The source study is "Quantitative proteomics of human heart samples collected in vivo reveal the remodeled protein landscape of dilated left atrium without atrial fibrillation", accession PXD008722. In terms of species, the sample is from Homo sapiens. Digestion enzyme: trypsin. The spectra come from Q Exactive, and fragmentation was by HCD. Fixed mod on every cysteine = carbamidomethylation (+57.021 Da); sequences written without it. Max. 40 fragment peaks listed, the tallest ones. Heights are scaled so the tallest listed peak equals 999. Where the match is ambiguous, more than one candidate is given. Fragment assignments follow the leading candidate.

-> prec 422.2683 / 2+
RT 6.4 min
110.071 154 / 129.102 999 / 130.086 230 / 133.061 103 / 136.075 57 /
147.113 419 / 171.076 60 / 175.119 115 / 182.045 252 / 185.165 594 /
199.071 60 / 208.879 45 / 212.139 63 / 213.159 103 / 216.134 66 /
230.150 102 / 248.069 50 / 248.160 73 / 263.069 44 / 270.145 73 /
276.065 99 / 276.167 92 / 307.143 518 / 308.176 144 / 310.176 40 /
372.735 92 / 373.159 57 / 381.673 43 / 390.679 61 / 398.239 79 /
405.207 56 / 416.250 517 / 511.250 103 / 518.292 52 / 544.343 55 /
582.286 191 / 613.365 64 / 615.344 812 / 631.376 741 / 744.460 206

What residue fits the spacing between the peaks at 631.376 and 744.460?
The distance between the peaks is 113.084, which fits the residue mass of leucine or isoleucine (L/I), 113.084.

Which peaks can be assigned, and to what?
129.102 y1-H2O | 130.086 y1-NH3 | 147.113 y1 | 185.165 a2 | 213.159 b2 | 216.134 internal-SK | 230.150 y2-H2O | 248.160 y2 | 270.145 internal-PAT | 372.735 y7++ | 398.239 y4-H2O | 416.250 y4 | 544.343 y5 | 613.365 y6-H2O | 631.376 y6 | 744.460 y7

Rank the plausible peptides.
VISKPATK 0.99

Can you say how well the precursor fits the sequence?
Referenced to the computed m/z of 422.2686, the error is -0.6 ppm.

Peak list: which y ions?
y1, y2, y4, y5, y6 and y7.

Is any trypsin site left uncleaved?
Missed sites: 0.

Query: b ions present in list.
b2.